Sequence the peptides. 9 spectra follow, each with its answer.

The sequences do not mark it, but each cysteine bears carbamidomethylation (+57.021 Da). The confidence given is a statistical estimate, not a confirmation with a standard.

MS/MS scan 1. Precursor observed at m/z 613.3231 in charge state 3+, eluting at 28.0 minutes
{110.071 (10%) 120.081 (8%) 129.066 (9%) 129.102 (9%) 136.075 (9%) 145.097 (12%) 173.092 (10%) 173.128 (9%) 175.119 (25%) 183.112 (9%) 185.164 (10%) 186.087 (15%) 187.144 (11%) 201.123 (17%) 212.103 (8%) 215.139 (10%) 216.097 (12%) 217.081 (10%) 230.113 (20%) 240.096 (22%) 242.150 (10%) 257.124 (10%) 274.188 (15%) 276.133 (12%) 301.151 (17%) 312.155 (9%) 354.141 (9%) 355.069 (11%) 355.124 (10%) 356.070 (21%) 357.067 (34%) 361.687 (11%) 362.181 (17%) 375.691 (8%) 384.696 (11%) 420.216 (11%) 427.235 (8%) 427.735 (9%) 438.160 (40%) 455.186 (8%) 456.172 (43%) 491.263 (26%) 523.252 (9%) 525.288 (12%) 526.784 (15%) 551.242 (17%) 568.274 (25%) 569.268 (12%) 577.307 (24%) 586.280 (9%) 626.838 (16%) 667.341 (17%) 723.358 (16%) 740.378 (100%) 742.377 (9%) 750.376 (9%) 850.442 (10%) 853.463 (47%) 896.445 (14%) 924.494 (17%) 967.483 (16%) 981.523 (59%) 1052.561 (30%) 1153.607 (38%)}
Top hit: QGADTLVTAGAIQSNHVR, 99%
Ion assignments: imm(H) (110.07) | internal GA (129.07) | internal TA-CO (145.10) | internal TA (173.09) | internal VT-CO (173.13) | y1 (175.12) | internal VT-H2O (183.11) | b2 (186.09) | internal TL-CO (187.14) | internal VT (201.12) | internal TAG-H2O (212.10) | internal TL (215.14) | internal QS (216.10) | internal DT (217.08) | internal TAG (230.11) | b3-NH3 (240.10) | internal IQ (242.15) | b3 (257.12) | y2 (274.19) | internal TAGA (301.15) | b4-H2O (354.14) | b4-NH3 (355.12) | y6-H2O++ (361.69) | y6-NH3++ (362.18) | y7++ (427.24) | y7++ iso1 (427.74) | b5-H2O (455.19) | b5-NH3 (456.17) | y9++ (491.26) | y4 (525.29) | y10++ (526.78) | b6-H2O (568.27) | y11++ (577.31) | b6 (586.28) | y12++ (626.84) | b7-H2O (667.34) | y6-NH3 (723.36) | y6 (740.38) | y7 (853.46) | b10-H2O (896.45) | y8 (924.49) | b11-H2O (967.48) | y9 (981.52) | y10 (1052.56) | y11 (1153.61)

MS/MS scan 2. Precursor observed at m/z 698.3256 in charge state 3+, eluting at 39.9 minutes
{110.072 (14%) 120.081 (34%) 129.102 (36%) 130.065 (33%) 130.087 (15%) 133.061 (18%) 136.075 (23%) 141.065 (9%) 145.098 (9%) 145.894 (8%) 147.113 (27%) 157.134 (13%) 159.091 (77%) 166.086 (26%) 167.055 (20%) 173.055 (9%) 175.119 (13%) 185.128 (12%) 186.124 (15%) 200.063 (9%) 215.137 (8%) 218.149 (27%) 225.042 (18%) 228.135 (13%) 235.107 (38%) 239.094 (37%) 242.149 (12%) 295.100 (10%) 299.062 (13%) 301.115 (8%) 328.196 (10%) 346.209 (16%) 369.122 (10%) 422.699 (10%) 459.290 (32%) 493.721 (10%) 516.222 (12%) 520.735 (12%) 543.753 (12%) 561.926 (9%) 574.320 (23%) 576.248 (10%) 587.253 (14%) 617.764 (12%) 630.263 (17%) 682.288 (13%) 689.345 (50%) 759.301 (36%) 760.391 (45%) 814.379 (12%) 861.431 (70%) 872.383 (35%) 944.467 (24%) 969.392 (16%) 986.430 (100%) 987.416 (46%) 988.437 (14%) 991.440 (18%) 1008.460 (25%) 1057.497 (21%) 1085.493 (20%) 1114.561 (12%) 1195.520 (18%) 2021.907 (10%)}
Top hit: GDDRWELNVM(ox)TADDLQAK, 99%
Ion assignments: y1-H2O (129.10) | y1-NH3 (130.09) | y1 (147.11) | imm(W) (159.09) | b2 (173.06) | y2 (218.15) | internal LN (228.14) | internal LQ (242.15) | y3-H2O (328.20) | y3 (346.21) | y8-NH3++ (422.70) | y4 (459.29) | b8++ (493.72) | y5 (574.32) | internal DRWE (587.25) | b5 (630.26) | y6 (689.35) | b6 (759.30) | y7 (760.39) | y8 (861.43) | b7 (872.38) | y9-CH4SO (944.47) | b8-NH3 (969.39) | b8 (986.43) | y9-NH3 (991.44) | y9 (1008.46) | a9 (1057.50) | b9 (1085.49)

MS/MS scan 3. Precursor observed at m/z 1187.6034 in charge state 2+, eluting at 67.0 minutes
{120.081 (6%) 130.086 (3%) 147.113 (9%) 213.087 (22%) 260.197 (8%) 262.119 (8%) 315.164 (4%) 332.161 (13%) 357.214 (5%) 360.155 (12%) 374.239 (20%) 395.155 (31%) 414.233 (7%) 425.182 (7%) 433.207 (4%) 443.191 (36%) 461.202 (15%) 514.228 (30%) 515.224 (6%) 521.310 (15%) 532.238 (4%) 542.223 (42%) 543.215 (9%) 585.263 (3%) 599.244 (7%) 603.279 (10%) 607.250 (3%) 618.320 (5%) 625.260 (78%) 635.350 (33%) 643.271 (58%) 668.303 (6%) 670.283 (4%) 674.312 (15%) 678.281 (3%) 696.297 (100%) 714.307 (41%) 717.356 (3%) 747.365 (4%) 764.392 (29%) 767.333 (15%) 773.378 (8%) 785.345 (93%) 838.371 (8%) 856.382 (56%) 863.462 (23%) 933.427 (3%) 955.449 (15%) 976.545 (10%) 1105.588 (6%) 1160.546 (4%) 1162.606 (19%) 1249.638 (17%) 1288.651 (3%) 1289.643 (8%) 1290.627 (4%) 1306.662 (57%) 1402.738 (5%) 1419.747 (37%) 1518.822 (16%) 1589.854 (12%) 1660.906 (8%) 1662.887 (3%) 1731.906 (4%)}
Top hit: (pyro)-QAPDFTAAAVLGSGEIVENFNLK, 99%
Ion assignments: imm(F) (120.08) | y1-NH3 (130.09) | y1 (147.11) | internal PD (213.09) | y2 (260.20) | b3-H2O (262.12) | internal TAAA (315.16) | y3-NH3 (357.21) | internal PDF (360.16) | y3 (374.24) | b4 (395.16) | internal PDFT (461.20) | a5 (514.23) | y4 (521.31) | internal PDFTA (532.24) | b5 (542.22) | internal PDFTAA (603.28) | y5-NH3 (618.32) | b6-H2O (625.26) | y5 (635.35) | b6 (643.27) | b7-H2O (696.30) | b7 (714.31) | y6-NH3 (747.37) | y6 (764.39) | b8-H2O (767.33) | b8 (785.35) | b9-H2O (838.37) | b9 (856.38) | y7 (863.46) | b10 (955.45) | y8 (976.55) | y9 (1105.59) | y10 (1162.61) | y11 (1249.64) | y12-H2O (1288.65) | y12-NH3 (1289.64) | y12 (1306.66) | y13 (1419.75) | y14 (1518.82) | y15 (1589.85)

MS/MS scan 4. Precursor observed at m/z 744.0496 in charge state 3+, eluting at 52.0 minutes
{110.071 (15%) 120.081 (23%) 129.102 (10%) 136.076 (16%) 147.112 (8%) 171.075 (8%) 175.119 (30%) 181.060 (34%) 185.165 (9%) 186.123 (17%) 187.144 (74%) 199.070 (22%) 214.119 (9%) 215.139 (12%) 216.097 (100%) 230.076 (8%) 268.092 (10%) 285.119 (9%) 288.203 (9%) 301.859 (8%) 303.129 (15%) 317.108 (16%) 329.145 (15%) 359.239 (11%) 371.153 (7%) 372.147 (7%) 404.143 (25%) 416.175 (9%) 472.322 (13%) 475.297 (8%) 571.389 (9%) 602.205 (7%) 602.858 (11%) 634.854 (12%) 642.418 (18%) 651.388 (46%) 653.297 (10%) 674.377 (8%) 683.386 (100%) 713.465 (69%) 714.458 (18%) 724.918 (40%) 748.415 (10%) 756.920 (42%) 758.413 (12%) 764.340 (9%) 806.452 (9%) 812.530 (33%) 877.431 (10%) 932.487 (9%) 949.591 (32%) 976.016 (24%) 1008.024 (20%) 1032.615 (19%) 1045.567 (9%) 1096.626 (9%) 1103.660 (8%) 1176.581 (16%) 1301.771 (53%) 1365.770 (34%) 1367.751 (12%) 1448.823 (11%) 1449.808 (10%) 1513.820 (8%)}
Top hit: SQSSNDVFPTAM(ox)HVAAVIALR, 99%
Ion assignments: imm(H) (110.07) | imm(F) (120.08) | y1 (175.12) | b2-NH3 (199.07) | b2 (216.10) | internal ND (230.08) | b3-H2O (285.12) | y2 (288.20) | b3 (303.13) | internal SND (317.11) | internal NDV (329.15) | y3 (359.24) | b4-H2O (372.15) | internal SSND (404.14) | internal SNDV (416.18) | y4 (472.32) | y9++ (475.30) | y5 (571.39) | b6-NH3 (602.21) | y12-CH4SO++ (602.86) | y12++ (634.85) | y13-CH4SO++ (651.39) | y13-H2O++ (674.38) | y13++ (683.39) | y7 (713.47) | y14-CH4SO++ (724.92) | y14-NH3++ (748.42) | y14++ (756.92) | y15++ (806.45) | y8 (812.53) | y9 (949.59) | y19-CH4SO++ (976.02) | y19++ (1008.02) | y10 (1096.63) | y11-CH4SO (1103.66) | y13-CH4SO (1301.77) | y13 (1365.77) | y14-CH4SO (1448.82)

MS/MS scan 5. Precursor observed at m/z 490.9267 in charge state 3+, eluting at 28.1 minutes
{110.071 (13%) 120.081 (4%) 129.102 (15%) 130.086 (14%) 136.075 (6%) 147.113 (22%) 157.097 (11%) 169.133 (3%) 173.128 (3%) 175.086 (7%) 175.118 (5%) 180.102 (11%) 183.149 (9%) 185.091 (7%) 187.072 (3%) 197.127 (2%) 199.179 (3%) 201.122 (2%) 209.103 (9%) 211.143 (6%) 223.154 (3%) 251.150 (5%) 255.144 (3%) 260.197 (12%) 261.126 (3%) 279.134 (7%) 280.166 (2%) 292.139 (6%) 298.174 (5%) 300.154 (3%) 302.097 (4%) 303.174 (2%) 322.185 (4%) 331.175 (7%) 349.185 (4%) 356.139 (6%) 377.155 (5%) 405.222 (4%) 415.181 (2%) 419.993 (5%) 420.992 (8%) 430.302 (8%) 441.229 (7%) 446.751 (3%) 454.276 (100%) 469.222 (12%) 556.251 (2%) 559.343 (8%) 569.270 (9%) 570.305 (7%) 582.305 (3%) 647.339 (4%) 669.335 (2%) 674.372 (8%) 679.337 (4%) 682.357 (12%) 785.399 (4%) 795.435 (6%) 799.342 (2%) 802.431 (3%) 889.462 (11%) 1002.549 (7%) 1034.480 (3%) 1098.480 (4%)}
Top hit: IM(ox)AHLSQDEGLLK, 99%
Ion assignments: imm(H) (110.07) | y1-H2O (129.10) | y1-NH3 (130.09) | y1 (147.11) | b2-CH4SO (197.13) | y2 (260.20) | b2 (261.13) | internal EGL (300.15) | internal DEG (302.10) | internal AHL (322.19) | internal M(ox)AH (356.14) | b4-CH4SO (405.22) | internal DEGL (415.18) | y4 (430.30) | a4 (441.23) | b4 (469.22) | y5 (559.34) | y10++ (570.31) | b5 (582.31) | y12-CH4SO++ (647.34) | b6 (669.34) | y6 (674.37) | y12++ (679.34) | y7-NH3 (785.40) | y7 (802.43) | y8 (889.46) | y9 (1002.55) | b10 (1098.48)

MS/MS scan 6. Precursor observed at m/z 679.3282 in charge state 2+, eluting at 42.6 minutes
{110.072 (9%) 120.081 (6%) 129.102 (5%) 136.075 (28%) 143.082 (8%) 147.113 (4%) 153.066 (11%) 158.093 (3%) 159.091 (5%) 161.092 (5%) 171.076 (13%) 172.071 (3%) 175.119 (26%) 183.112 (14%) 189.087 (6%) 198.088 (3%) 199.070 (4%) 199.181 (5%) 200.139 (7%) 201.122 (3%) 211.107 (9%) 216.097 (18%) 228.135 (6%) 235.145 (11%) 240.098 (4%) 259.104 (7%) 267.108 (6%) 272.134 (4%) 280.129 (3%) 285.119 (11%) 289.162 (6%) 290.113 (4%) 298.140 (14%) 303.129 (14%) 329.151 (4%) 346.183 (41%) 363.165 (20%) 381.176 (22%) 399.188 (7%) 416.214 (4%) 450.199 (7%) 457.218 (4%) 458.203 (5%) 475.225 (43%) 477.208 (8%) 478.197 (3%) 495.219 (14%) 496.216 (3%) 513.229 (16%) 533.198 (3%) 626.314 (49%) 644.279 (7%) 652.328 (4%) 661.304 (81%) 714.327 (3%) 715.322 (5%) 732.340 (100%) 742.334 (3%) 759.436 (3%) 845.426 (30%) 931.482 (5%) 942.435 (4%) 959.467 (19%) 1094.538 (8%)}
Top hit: (pyro)-QVSTNLAWEGNR, 99%
Ion assignments: y1-NH3 (158.09) | imm(W) (159.09) | internal ST-CO (161.09) | internal ST-H2O (171.08) | internal GN (172.07) | y1 (175.12) | a2 (183.11) | internal ST (189.09) | internal TN-H2O (198.09) | internal NL-CO (200.14) | b2 (211.11) | internal TN (216.10) | internal NL (228.14) | y2-NH3 (272.13) | b3-H2O (280.13) | internal STN-H2O (285.12) | y2 (289.16) | b3 (298.14) | internal STN (303.13) | y3 (346.18) | b4-H2O (381.18) | b4 (399.19) | internal STNL (416.21) | y4-H2O (457.22) | y4-NH3 (458.20) | y4 (475.23) | b5-H2O (495.22) | b5 (513.23) | b6 (626.31) | y5-NH3 (644.28) | y5 (661.30) | y6-H2O (714.33) | y6-NH3 (715.32) | y6 (732.34) | y7 (845.43) | y8-NH3 (942.44) | y8 (959.47)

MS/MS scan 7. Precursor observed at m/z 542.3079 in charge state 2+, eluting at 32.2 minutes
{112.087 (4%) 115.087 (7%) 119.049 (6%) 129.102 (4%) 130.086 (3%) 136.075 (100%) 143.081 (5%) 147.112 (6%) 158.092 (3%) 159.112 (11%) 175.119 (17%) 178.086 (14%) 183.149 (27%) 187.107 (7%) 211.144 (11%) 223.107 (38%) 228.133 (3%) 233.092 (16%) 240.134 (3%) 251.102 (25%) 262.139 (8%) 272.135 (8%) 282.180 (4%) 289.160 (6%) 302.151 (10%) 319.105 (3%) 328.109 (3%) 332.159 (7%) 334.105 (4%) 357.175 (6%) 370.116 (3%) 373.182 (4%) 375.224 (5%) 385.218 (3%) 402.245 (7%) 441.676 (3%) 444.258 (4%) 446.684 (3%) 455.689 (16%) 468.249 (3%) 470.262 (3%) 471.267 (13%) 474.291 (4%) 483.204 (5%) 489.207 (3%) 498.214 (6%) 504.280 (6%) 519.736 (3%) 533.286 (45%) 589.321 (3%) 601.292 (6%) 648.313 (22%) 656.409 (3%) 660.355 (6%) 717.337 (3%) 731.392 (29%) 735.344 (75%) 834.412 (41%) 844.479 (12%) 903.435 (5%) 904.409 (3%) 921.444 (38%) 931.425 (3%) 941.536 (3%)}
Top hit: AAPLAADVIDK, 90%
Ion assignments: a2 (115.09) | y1-H2O (129.10) | y1-NH3 (130.09) | b2 (143.08) | y1 (147.11) | b3 (240.13) | y2 (262.14) | y3 (375.22) | y9++ (471.27) | y4 (474.29) | y5 (589.32) | y6 (660.36) | y7 (731.39) | y8 (844.48) | y9 (941.54)

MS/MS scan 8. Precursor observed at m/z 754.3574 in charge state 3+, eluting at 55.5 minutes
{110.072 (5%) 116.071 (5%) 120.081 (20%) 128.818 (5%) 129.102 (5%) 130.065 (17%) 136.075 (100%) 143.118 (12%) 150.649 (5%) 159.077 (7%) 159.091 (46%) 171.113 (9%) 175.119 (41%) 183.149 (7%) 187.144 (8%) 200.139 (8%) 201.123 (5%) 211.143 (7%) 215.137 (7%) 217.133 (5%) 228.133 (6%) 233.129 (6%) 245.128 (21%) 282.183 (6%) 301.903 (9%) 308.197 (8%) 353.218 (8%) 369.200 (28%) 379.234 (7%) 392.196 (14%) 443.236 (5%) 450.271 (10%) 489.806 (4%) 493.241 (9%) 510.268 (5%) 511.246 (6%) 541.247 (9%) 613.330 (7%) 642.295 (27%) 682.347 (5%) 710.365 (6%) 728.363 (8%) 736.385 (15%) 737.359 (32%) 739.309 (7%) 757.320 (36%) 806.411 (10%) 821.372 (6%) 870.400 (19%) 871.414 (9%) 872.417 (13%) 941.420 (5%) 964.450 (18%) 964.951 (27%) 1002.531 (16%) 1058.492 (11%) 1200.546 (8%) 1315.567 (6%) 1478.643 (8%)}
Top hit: GLYPPLAAYDSGWLDTGDGHR, 99%
Ion assignments: imm(H) (110.07) | imm(Y) (136.08) | a2 (143.12) | internal TG (159.08) | imm(W) (159.09) | b2 (171.11) | y1 (175.12) | internal PL-CO (183.15) | internal PL (211.14) | internal PLA (282.18) | internal PPL (308.20) | internal PLAA (353.22) | y3 (369.20) | internal PPLA (379.23) | internal PPLAA (450.27) | b5-H2O (510.27) | y5 (541.25) | internal PPLAAY (613.33) | y6 (642.30) | y7-H2O (739.31) | y7 (757.32) | y8 (870.40) | y18++ (964.45) | y18++ iso1 (964.95) | y11 (1200.55) | y12 (1315.57) | y13 (1478.64)

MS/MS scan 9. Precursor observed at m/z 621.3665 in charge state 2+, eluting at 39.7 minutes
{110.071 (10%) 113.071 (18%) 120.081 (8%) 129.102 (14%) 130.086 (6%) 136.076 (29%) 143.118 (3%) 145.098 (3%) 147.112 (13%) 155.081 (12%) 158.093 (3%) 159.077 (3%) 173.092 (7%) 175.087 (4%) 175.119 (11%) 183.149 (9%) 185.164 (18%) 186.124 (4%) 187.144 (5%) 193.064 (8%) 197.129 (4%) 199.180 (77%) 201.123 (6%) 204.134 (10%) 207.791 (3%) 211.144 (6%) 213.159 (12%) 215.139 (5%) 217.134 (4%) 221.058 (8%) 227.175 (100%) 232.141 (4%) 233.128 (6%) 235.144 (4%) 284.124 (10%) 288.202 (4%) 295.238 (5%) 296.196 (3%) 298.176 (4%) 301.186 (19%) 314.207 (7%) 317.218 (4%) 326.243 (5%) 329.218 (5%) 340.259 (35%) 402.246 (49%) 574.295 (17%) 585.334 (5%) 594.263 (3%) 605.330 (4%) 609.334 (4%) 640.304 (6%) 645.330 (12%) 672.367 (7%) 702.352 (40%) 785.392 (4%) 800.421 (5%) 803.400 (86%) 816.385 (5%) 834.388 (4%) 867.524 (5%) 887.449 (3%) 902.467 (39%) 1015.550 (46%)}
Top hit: IILVTGAGDGIGR, 99%
Ion assignments: y1-NH3 (158.09) | internal TG (159.08) | y1 (175.12) | internal LV-CO (185.16) | a2 (199.18) | internal VT (201.12) | internal LV (213.16) | b2 (227.18) | y2 (232.14) | internal LVT-H2O (296.20) | internal LVT (314.21) | internal ILV (326.24) | b3 (340.26) | y4 (402.25) | y6 (574.30) | y7 (645.33) | y8 (702.35) | y9-H2O (785.39) | y9 (803.40) | y10 (902.47) | y11 (1015.55)

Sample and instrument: Enzyme used for proteolysis: trypsin. Setup: Q Exactive, HCD.